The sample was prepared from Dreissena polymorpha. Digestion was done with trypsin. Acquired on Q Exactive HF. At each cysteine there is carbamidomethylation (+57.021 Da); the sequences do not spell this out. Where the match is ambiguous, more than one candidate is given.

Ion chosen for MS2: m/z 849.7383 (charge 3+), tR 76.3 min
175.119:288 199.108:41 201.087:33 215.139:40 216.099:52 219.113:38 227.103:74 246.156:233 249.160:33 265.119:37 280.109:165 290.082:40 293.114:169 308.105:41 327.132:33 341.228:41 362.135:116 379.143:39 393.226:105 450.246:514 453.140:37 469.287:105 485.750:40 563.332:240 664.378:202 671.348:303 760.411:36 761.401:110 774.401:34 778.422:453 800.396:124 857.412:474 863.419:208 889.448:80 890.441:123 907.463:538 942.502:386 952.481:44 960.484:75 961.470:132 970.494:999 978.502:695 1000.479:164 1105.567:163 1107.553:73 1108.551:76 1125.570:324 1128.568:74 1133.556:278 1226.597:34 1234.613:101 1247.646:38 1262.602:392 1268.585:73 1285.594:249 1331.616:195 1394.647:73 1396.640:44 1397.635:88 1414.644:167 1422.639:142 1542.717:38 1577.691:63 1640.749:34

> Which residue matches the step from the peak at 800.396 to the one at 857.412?
The spacing comes out at 57.016. That corresponds to glycine (G), residue mass 57.021.

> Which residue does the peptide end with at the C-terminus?
Arginine, symbol R.

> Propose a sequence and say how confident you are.
RAIQSDEGLYECFAENTLGFAR
Assignment confidence: very high, 99%

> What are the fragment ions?
970.494 b9 | 978.502 y9 | 907.463 y8 | 450.246 y4 | 857.412 b8 | 778.422 y7 | 1262.602 b11 | 942.502 a9 | 1125.570 y10 | 671.348 b6 | 175.119 y1 | 1133.556 b10 | 1285.594 y11 | 563.332 y5 | 246.156 y2 | 664.378 y6 | 293.114 internal YE | 1414.644 y12 | 1105.567 a10 | 1422.639 b12 | 961.470 y9-NH3 | 800.396 b7 | 890.441 y8-NH3 | 761.401 y7-NH3 | 469.287 b4 | 393.226 y3 | 1234.613 a11 | 889.448 y8-H2O | 1108.551 y10-NH3 | 960.484 y9-H2O | 1268.585 y11-NH3 | 1107.553 y10-H2O | 1577.691 y13 | 216.099 internal QS | 952.481 b9-H2O | 1396.640 y12-H2O | 341.228 b3 | 308.105 internal CF | 215.139 internal TL | 290.082 internal EC | 485.750 b9 2+ | 379.143 internal CFA | 219.113 internal FA | 265.119 internal YE-CO | 760.411 y7-H2O | 1640.749 b14 | 201.087 internal AE

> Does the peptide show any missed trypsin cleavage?
Uncut after R1; total 1.